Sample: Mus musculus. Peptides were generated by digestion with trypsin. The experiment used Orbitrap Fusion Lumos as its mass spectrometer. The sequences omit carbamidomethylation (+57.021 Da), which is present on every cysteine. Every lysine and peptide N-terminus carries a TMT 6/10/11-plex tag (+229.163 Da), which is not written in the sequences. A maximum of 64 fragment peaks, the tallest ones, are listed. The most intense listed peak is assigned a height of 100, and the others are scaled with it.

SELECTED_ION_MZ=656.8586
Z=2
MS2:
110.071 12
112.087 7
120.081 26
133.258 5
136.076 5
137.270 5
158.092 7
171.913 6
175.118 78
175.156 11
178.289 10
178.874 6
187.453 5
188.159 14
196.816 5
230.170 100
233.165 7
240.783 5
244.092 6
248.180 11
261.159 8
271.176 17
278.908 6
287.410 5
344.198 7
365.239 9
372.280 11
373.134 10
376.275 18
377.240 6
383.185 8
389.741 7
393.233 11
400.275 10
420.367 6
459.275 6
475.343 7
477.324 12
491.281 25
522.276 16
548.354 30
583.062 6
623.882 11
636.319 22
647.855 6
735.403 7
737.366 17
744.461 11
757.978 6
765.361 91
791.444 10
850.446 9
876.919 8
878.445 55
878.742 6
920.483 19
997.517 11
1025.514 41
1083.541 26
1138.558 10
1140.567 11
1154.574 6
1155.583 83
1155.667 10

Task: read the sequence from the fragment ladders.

Converting the precursor at m/z 656.8586 (2+) to neutral mass gives 1311.703 Da.

y ions: C-terminus first, starting mass water plus a proton (19.018):
y1 175.118: +156.100 = R
y? 548.354: +373.236 = an unresolved gap
y? 791.444: +243.090 = a gap that could be D + Q, or E + N, or G + W
y? 920.483: +129.039 = E
Taking the last y ion from MH+ leaves 392.23 = Y with the terminal +229.16

b ions: N-terminus first, starting mass one proton (1.007):
b1 393.233: +392.226 = Y with the terminal +229.16
b2 522.276: +129.043 = E
b3 636.319: +114.043 = N
b4 765.361: +129.042 = E
b5 878.445: +113.084 = L/I
b6 1025.514: +147.069 = F
(MH+ - H2O) less the final b ion: 269.19 = a gap that could be L/I + R

From b 1025.514, y 175.118 and the neutral mass: 113.09 = L/I

The matching peptide is YENELFLR; 1311.703 Da is its calculated mass. Telling L from I takes more than these masses.

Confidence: 99%
Peak labels: 230.170 -> whole tag | 765.361 -> b4 | 175.118 -> y1 | 878.445 -> b5 | 1025.514 -> b6 | 548.354 -> y4 | 120.081 -> immonium F | 636.319 -> b3 | 920.483 -> y7 | 271.176 -> y2-NH3 | 737.366 -> a4 | 522.276 -> b2 | 393.233 -> b1 | 997.517 -> a6 | 791.444 -> y6 | 373.134 -> int. ENE | 365.239 -> a1 | 850.446 -> a5 | 261.159 -> int. LF | 112.087 -> immonium R-NH3 | 233.165 -> int. LF-CO | 158.092 -> y1-NH3 | 244.092 -> int. EN | 647.855 -> precursor-H2O 2+ | 136.076 -> immonium Y